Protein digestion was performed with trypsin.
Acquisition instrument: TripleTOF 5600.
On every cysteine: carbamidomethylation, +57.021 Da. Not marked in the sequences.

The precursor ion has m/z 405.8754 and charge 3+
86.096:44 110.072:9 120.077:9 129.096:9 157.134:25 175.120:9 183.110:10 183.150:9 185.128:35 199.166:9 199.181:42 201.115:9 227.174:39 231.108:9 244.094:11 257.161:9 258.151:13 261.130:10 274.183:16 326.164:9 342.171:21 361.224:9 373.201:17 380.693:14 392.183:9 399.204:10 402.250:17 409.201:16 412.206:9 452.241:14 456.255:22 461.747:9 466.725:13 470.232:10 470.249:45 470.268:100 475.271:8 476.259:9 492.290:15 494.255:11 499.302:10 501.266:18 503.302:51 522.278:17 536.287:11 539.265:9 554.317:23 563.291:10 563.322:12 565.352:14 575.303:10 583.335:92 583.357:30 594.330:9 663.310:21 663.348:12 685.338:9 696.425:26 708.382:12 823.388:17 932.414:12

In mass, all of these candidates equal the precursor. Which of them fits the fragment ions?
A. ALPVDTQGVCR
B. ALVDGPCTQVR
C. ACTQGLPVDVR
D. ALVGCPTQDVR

Choice B (ALVDGPCTQVR). For the b and y ions, the match counts are 2 for A, 9 for B, 2 for C and 5 for D.

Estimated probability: 99%
Ion assignments: y1 (175.12) | y2 (274.18) | y3 (402.25) | y4 (503.30) | y6²⁺ (380.69) | y7²⁺ (409.20) | y8 (932.41) | y8²⁺ (466.73) | b2 (185.13) | y2-NH3 (257.16) | a2 (157.13) | Imm-L/I (86.10)